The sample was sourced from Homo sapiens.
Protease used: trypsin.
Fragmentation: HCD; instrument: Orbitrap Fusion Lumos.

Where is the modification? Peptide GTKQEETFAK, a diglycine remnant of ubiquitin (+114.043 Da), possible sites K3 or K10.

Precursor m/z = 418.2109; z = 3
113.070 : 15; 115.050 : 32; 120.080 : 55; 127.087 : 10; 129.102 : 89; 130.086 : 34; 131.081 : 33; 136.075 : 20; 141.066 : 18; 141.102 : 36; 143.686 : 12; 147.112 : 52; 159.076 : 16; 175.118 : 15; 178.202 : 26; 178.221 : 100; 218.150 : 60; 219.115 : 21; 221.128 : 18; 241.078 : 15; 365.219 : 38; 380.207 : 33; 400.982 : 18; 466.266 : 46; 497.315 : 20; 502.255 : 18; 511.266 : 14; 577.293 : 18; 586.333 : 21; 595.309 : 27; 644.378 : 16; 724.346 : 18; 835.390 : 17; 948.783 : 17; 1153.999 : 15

When tested against y1 at 147.112, y2 at 218.150 and y4 at 466.266, the placement at K3 holds and the placement at K10 does not. GTK(+114.04)QEETFAK, modified at K3.

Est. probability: 99%
Assignments:
120.080 immonium F
129.102 y1-H2O
130.086 y1-NH3
131.081 a2
141.066 b2-H2O
147.112 y1
159.076 b2
218.150 y2
219.115 FA internal
365.219 y3
466.266 y4
511.266 b4-H2O
577.293 y5-H2O
595.309 y5
724.346 y6
835.390 y7-NH3